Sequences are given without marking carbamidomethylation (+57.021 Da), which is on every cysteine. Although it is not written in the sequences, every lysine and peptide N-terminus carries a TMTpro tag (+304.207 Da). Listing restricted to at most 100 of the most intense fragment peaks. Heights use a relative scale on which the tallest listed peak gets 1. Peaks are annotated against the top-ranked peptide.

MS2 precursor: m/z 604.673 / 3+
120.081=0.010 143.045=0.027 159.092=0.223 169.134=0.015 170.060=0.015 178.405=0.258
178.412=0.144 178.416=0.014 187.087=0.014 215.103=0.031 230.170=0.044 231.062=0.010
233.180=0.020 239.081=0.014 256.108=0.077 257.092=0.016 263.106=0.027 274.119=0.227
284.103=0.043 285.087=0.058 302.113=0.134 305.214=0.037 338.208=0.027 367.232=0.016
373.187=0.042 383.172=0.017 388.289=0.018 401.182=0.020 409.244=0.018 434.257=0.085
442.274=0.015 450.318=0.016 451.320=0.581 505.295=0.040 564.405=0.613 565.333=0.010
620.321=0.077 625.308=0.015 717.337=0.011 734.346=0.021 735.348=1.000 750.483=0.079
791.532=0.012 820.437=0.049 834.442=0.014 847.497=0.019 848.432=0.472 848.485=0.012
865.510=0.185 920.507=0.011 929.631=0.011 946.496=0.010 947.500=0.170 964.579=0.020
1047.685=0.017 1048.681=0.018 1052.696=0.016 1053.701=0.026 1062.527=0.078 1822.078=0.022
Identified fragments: 451.320 -> y1+ | 564.405 -> y2+ | 750.483 -> y3+ | 865.510 -> y4+ | 964.579 -> y5+ | 434.257 -> b1+ | 505.295 -> b2+ | 620.321 -> b3+ | 735.348 -> b4+ | 848.432 -> b5+ | 947.500 -> b6+ | 1062.527 -> b7+ | 367.232 -> y3-NH3++ | 847.497 -> y4-H2O+ | 848.485 -> y4-NH3+ | 717.337 -> b4-H2O+ | 820.437 -> a5+ | 215.103 -> internal VN[Deamidated] | 231.062 -> internal DD | 274.119 -> internal N[Deamidated]W-CO | 302.113 -> internal N[Deamidated]W | 401.182 -> internal VN[Deamidated]W | 159.092 -> imm W | 305.214 -> cleaved tag
Assignment: EADDIVN[Deamidated]WLK
Certainty: confident, 99%
Next best: -
Formula: C70[13C]14H132N14[15N]4O25
Calculated monoisotopic mass: 1810.9962 Da
Intensity explained: 78%
Cleavages seen: 9 of 9
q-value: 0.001
Organism: Homo sapiens
Precursor neutral mass: 1810.997 Da

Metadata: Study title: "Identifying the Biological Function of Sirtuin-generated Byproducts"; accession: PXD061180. The sample was prepared from Homo sapiens. Experimental condition: strain: HCT116; material: cell lysate; extract: soluble fraction after 48-58 °C heat gradient; multiplexed treatments: water control, O-acetyl-ADP-ribose, ADP-ribose, nicotinamide, NAD, AMP (1 mM each). The digestion used trypsin. Precursors were fragmented using HCD; instrument: Orbitrap Fusion Lumos.